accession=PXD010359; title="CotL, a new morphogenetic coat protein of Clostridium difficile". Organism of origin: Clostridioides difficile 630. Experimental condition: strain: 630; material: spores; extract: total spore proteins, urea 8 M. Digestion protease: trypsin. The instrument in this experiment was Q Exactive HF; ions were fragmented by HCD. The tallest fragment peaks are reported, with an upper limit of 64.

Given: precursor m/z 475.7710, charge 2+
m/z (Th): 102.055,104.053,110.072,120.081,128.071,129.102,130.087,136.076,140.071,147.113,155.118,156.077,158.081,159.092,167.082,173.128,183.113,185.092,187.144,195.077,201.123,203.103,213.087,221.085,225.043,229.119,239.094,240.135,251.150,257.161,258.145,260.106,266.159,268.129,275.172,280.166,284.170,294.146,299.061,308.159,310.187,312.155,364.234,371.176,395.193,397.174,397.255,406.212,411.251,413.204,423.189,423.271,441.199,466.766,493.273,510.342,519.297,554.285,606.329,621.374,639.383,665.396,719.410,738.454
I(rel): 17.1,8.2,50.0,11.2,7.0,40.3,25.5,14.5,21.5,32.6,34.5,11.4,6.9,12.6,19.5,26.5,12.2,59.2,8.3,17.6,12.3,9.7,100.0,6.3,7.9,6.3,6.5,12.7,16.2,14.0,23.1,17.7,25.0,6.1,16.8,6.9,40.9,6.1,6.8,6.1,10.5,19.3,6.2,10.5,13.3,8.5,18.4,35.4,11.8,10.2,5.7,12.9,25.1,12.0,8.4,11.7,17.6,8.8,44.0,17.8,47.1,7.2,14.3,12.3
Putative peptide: [+26.0157]-EGVEILHK 60%; else something unlisted 40%
Identified fragments:
y1	147.113
y2	284.170
y3	397.255
y4	510.342
y5	639.383
y6	738.454
b2	213.087
b3	312.155
b4	441.199
b5	554.285
y1-H2O	129.102
y1-NH3	130.087
y5-H2O	621.374
b2-H2O	195.077
b3-H2O	294.146
b4-H2O	423.189
a1	128.071
a2	185.092
a4	413.204
precursor-H2O²⁺	466.766
int. VE-CO	201.123
int. VE	229.119
int. LH	251.150
int. ILH	364.234
immonium E	102.055
immonium H	110.072